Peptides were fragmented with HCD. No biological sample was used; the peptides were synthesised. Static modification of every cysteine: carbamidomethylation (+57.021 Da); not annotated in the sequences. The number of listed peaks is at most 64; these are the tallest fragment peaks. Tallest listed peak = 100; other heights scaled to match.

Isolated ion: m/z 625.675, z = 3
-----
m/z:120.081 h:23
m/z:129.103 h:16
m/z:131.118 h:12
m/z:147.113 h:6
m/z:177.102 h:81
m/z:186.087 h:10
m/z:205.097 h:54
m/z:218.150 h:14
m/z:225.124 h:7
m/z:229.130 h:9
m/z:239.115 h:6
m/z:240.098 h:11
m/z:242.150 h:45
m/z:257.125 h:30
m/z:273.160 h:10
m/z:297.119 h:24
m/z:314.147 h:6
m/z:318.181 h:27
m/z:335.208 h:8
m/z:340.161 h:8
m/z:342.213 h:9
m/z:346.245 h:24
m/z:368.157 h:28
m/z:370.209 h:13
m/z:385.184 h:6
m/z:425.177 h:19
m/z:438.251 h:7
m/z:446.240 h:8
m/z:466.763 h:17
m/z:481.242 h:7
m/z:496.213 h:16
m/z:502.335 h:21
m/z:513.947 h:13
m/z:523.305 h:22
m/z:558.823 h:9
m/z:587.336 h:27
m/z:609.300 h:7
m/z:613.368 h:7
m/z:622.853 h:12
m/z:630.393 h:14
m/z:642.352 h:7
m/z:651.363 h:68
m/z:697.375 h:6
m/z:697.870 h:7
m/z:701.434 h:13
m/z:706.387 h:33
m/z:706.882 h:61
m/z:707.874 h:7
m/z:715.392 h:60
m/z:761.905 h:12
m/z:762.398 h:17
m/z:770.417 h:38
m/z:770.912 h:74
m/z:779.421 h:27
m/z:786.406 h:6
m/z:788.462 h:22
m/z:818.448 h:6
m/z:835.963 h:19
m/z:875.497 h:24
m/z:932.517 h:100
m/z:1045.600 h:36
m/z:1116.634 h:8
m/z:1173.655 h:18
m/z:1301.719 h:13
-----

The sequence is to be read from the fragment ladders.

For the precursor at m/z 625.675 in charge state 3+, the neutral mass is 1874.003 Da.

y series, read from the C-terminus, beginning at water plus a proton (19.018):
y1 147.113: +128.095 = K
y2 218.150: +71.037 = A
y3 346.245: +128.095 = K
y ion 502.335: +156.090 = tentatively R, or G + V, order unknown
y ion 630.393: +128.058 = Q
y ion 701.434: +71.041 = A
y ion 788.462: +87.028 = S
y ion 875.497: +87.035 = S
y ion 932.517: +57.020 = G
y ion 1045.600: +113.083 = L/I
y ion 1116.634: +71.034 = A
y ion 1173.655: +57.021 = G
y ion 1301.719: +128.064 = tentatively Q, or A + G, order unknown
Gap between the last y ion and the whole peptide (MH+): 573.29 = a gap, left open

Series: b; read from: N-terminus; start: a proton (1.007):
b2 205.097: +204.090 = tentatively F + G, order unknown
b3 318.181: +113.084 = L/I
b4 446.240: +128.059 = Q

Across the two ladders, b 446.240 to the complement of y 1301.719: 128.06 = Q

Putting the steps together: <204.090>LQQ<128.064>GALGSSAQ<156.090>KAK. This is not a full sequence. Each L may be isoleucine.

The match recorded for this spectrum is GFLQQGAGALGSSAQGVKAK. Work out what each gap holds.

GF accounts for the 204.090 gap (calc. 204.090).
GA accounts for the 128.064 gap (calc. 128.059).
GV accounts for the 156.090 gap (calc. 156.090).
Whole peptide: calculated 1874.001 Da, measured 1874.003.

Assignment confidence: very high
Assigned peaks:
mz,ion
147.113,y1
218.150,y2
346.245,y3
502.335,y5
630.393,y6
701.434,y7
788.462,y8
875.497,y9
438.251,y9++
932.517,y10
466.763,y10++
1045.600,y11
523.305,y11++
1116.634,y12
558.823,y12++
1173.655,y13
587.336,y13++
622.853,y14++
1301.719,y15
651.363,y15++
715.392,y16++
779.421,y17++
835.963,y18++
205.097,b2
318.181,b3
446.240,b4
129.103,y1-H2O
613.368,y6-NH3
642.352,y15-H2O++
706.387,y16-H2O++
706.882,y16-NH3++
770.417,y17-H2O++
770.912,y17-NH3++
177.102,a2
186.087,QG internal
229.130,QQ-CO internal
242.150,LQ internal
257.125,QQ internal
314.147,QQG internal
370.209,LQQ internal
385.184,QQGA internal
120.081,immonium F